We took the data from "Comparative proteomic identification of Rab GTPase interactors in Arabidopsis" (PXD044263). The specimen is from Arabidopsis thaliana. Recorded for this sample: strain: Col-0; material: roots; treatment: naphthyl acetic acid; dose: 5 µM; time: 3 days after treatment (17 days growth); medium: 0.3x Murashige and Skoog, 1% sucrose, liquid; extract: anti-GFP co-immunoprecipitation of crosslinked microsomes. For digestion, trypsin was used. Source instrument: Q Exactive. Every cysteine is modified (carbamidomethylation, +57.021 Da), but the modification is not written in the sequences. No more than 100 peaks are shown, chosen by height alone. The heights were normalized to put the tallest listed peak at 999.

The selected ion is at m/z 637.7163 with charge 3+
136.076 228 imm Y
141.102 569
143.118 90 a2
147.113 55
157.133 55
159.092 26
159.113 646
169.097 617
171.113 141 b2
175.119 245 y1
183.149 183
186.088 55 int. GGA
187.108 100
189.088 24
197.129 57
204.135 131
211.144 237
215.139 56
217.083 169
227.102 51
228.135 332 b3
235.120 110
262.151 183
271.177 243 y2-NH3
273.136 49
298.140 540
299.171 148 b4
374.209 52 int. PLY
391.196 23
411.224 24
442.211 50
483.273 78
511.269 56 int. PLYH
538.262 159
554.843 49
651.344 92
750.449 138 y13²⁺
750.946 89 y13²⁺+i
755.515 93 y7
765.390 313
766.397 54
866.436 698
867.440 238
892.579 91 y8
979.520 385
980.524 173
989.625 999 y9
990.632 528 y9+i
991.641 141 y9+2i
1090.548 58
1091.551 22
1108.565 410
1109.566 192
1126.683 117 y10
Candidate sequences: {"LGGALPLYHPHALLVAIR": 0.99}
Error: +0.9 ppm
Matched intensity: 35%
Cleavages seen: 9 of 17
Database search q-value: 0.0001
Precursor neutral mass: 1910.127 Da